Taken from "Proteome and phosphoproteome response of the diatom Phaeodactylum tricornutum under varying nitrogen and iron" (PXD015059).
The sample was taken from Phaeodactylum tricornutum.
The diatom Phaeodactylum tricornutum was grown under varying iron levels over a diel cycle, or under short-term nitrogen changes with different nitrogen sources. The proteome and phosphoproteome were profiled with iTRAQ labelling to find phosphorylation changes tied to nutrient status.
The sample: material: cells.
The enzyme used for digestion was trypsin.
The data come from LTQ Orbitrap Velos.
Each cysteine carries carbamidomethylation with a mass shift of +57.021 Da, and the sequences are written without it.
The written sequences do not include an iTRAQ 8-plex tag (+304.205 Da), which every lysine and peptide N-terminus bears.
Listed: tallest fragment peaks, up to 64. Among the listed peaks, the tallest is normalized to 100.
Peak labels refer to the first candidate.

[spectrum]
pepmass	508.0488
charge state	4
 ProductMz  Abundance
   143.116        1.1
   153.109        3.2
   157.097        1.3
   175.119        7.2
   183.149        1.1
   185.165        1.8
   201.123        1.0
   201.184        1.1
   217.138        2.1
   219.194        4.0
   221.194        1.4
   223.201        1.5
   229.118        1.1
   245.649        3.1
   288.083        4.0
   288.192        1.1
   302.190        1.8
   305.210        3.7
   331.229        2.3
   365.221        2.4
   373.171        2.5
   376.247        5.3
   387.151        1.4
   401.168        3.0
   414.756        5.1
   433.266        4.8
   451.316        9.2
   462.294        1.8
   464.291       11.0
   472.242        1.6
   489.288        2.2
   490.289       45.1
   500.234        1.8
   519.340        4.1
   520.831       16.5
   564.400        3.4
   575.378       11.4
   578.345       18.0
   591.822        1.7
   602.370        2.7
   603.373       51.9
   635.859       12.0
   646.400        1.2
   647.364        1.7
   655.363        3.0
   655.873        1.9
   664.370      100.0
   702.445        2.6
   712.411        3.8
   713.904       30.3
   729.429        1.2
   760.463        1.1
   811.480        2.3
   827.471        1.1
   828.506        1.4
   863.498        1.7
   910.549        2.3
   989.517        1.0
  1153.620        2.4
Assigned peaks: int. VG = 157.097; y1 = 175.119; int. DI-28 = 201.123; int. DI = 229.118; int. GDD = 288.083; intact tag = 305.210; y6^2+ = 365.221; b1 = 376.247; int. VGDD = 387.151; int. GDDI = 401.168; y7^2+ = 414.756; b2 = 433.266; a3 = 462.294; y8^2+ = 464.291; b3 = 490.289; y9^2+ = 520.831; a4 = 575.378; y10^2+ = 578.345; b4 = 603.373; y11^2+ = 635.859; y12-18^2+ = 655.363; y12^2+ = 664.370; b5 = 702.445; y6-17 = 712.411; y13^2+ = 713.904; y6 = 729.429; y7-17 = 811.480; y16^2+ = 827.471; y7 = 828.506; y8-17 = 910.549; b8 = 989.517
Rank 1: AGGLVGDDIVVGIIRDR - 0.99
Mods: only the fixed ones
Molecular formula: C81[13C]7H153N26[15N]O27
Backbone bonds with an ion: 12 of 16
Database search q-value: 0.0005
Protein: Adenylate kinase active site lid domain-containing protein (PTTT1_LOCUS12853, A0A8J9T915)
Position in protein: 53-69
Taxon: Phaeodactylum tricornutum
Precursor neutral mass: 2028.166 Da
Order taken from the database: G12-D16